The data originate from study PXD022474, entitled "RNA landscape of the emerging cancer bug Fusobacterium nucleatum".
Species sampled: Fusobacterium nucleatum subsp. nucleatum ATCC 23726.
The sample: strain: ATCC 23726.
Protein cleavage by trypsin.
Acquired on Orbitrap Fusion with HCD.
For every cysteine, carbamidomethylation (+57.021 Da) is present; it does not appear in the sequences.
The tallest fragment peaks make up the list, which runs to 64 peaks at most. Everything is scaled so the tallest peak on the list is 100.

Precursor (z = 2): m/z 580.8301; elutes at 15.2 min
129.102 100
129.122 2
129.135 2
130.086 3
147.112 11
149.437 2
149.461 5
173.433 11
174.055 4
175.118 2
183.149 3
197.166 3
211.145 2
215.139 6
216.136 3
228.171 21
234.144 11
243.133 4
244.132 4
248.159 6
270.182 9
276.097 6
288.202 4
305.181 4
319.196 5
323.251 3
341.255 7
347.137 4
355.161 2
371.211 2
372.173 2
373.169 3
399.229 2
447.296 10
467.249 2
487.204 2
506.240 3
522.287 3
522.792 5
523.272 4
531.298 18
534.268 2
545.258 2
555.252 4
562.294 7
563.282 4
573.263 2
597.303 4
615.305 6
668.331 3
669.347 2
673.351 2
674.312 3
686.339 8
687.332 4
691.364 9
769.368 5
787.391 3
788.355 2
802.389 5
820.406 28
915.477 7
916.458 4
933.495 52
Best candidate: VKIEEDKATK
P(correct): 0.99
Formula: C50H89N13O18
Calculated monoisotopic mass: 1159.6449 Da
Precursor mass error: +0.7 ppm
Matched intensity: 65%
Bond coverage: 8 of 9
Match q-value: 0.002
Taxon: Fusobacterium nucleatum
Observed mass: 1159.646 Da
Order not fixed by the main ion series: E5-D6
Assigned peaks:
129.102 100 y1-H2O
129.122 2 ?
129.135 2 ?
130.086 3 y1-NH3
147.112 11 y1
149.437 2 ?
149.461 5 ?
173.433 11 ?
174.055 4 ?
175.118 2 ?
183.149 3 ?
197.166 3 ?
211.145 2 b2-NH3
215.139 6 int(IE-CO)
216.136 3 ?
228.171 21 b2
234.144 11 ?
243.133 4 int(IE)
244.132 4 ?
248.159 6 y2
270.182 9 ?
276.097 6 ?
288.202 4 ?
305.181 4 ?
319.196 5 y3
323.251 3 ?
341.255 7 b3
347.137 4 ?
355.161 2 ?
371.211 2 ?
372.173 2 ?
373.169 3 ?
399.229 2 ?
447.296 10 y4
467.249 2 y8(2+)
487.204 2 int(IEED)
506.240 3 ?
522.287 3 y9-H2O(2+)
522.792 5 ?
523.272 4 ?
531.298 18 y9(2+)
534.268 2 ?
545.258 2 ?
555.252 4 ?
562.294 7 ?
563.282 4 ?
573.263 2 ?
597.303 4 ?
615.305 6 ?
668.331 3 ?
669.347 2 ?
673.351 2 y6-H2O
674.312 3 ?
686.339 8 ?
687.332 4 ?
691.364 9 y6
769.368 5 ?
787.391 3 ?
788.355 2 ?
802.389 5 y7-H2O
820.406 28 y7
915.477 7 y8-H2O
916.458 4 y8-NH3
933.495 52 y8